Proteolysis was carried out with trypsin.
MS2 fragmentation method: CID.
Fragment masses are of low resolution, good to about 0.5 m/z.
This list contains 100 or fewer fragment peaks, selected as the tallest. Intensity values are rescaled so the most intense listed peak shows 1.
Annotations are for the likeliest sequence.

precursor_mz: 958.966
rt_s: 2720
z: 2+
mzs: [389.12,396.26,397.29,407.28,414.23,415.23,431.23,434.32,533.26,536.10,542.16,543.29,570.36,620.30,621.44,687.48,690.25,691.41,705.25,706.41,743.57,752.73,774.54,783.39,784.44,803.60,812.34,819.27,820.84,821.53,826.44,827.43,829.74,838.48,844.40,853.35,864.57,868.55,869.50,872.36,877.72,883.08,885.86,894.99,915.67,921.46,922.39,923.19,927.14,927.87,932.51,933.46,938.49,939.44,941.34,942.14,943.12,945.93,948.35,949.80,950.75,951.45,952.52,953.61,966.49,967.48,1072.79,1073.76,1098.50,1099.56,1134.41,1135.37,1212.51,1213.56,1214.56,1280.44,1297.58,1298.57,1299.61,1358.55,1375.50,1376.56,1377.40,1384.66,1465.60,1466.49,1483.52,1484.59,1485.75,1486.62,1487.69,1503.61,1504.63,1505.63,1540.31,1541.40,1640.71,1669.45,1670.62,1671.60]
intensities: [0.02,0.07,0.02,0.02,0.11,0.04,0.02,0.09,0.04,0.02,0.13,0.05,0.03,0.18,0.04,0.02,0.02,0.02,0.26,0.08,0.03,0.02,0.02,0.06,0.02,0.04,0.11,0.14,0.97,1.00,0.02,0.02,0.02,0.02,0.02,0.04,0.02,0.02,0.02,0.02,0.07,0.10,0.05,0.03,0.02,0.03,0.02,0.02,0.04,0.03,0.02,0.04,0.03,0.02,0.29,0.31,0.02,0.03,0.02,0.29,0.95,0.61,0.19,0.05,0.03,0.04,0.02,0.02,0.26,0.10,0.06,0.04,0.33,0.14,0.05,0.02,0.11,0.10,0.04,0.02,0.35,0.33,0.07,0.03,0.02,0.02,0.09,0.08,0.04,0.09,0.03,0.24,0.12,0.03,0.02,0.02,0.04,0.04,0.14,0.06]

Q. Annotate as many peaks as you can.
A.
y14++	820.84
precursor-NH3++	950.75
y9	951.45
y12	1375.50
y11	1212.51
y12 iso1	1376.56
precursor-H2O++	949.80
b5	705.25
y10	1098.50
y13	1503.61
y9 iso1	952.52
y6	620.30
b6	819.27
y11 iso1	1213.56
b4	542.16
y13 iso1	1504.63
b3	414.23
b10	1297.58
b10 iso1	1298.57
y10 iso1	1099.56
y4	434.32
b12	1483.52
y13-NH3	1486.62
b12 iso1	1484.59
b5 iso1	706.41
b3-H2O	396.26
y7	783.39
b9	1134.41
b4 iso1	543.29
y6 iso1	621.44
b9 iso1	1135.37
y9-H2O	933.46
b3 iso1	415.23
y5	533.26
y14	1640.71
b7	966.49
b11	1384.66
y13-NH3 iso1	1487.69
a7	938.49
b12-H2O	1465.60
b12-H2O iso1	1466.49
y7 iso1	784.44
b10-NH3	1280.44
b3-H2O iso1	397.29
b7-H2O	948.35

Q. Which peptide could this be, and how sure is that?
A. YIHQYNFPAYSVGETK [99%]

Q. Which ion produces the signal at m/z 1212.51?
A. The signal at m/z 1212.51 is annotated y11: the last 11 residues (NFPAYSVGETK), charge 1+.

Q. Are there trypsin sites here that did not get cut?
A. Missed cleavages: none.

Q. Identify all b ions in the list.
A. b3, b4, b5, b6, b7, b9, b10, b11 and b12.